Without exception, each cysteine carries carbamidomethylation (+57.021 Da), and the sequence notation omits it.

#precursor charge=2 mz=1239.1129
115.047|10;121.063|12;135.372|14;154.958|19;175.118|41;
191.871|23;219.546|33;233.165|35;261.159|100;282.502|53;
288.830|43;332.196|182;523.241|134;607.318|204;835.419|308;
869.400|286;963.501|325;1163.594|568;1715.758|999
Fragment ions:
ion	m/z
y1 +R	175.12
y5	607.32
y7 +EV	835.42
y8 +Q	963.50
y10 +TV	1163.59
b2 +LF	261.16
b3 +A	332.20
a2	233.17
Putative peptide: LFAFIGDGSFQMTVQEVSTMLR
Estimated confidence: 90%
Modifications: none
Elemental formula: C111H173N27O33S2
Monoisotopic mass: 2476.2131 Da
Explained intensity: 52%
Cleavages seen: 7 of 21
Protein: pyruvate decarboxylase (PPAR00522_LOCUS19080, A0A7S0VED7)

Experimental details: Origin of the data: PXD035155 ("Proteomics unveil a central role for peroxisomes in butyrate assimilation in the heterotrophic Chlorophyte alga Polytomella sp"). Organism(s): Polytomella sp. SAG 198.80. Sample conditions: strain: SAG 198.80; material: cells; medium: HBP medium with butyrate (1 gC/L); time: exponential growth phase. Cleaved with trypsin. Data were collected on Q Exactive HF.